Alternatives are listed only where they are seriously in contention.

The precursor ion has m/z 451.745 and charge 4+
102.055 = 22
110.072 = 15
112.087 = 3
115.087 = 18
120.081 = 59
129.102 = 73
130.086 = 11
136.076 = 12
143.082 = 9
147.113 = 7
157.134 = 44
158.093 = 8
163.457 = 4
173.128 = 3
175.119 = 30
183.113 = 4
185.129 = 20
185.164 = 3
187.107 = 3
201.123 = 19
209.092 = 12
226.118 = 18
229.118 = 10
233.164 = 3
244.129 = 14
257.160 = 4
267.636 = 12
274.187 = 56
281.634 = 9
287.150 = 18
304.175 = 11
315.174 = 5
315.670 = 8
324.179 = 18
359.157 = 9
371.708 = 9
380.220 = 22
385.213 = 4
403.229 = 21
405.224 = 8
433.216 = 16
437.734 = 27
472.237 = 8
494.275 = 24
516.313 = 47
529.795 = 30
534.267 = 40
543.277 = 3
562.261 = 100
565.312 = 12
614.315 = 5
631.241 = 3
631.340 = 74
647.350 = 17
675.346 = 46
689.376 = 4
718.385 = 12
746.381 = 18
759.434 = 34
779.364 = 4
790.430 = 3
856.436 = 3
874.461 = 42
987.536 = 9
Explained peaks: 102.055 imm(E), 112.087 imm(R-NH3), 115.087 int(AA-CO), 120.081 imm(F), 143.082 int(AA), 157.134 int(LA-CO), 158.093 y1-NH3, 175.119 y1, 185.129 int(LA), 201.123 int(LD-CO), 229.118 int(LD), 244.129 int(DK), 257.160 y2-NH3, 274.187 y2, 281.634 b4 2+, 287.150 b2-NH3, 304.175 b2, 359.157 int(DKD), 371.708 y6-NH3 2+, 380.220 y6 2+, 403.229 y3, 405.224 a3, 433.216 b3, 437.734 y7 2+, 472.237 int(LDKD), 494.275 y8 2+, 516.313 y4, 529.795 y9 2+, 534.267 a4, 562.261 b4, 565.312 y10 2+, 614.315 y5-NH3, 631.340 y5, 647.350 a5, 675.346 b5, 718.385 a6, 746.381 b6, 759.434 y6, 874.461 y7, 987.536 y8
Match: FREELAALDKDIEVR, 0.99
Molecular formula: C79H130N22O26
Explained intensity: 81%
Observed mass: 1802.951 Da
Stretches of unproven order: F1-R2

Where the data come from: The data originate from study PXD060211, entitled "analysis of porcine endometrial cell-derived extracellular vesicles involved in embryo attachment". The sample under study is from Sus scrofa domesticus. The sample: strain: primary endometrial cells; material: extracellular vesicles from cell culture medium; medium: DMEM without fetal bovine serum. Enzyme: trypsin. Measurements were performed with Q Exactive as the instrument.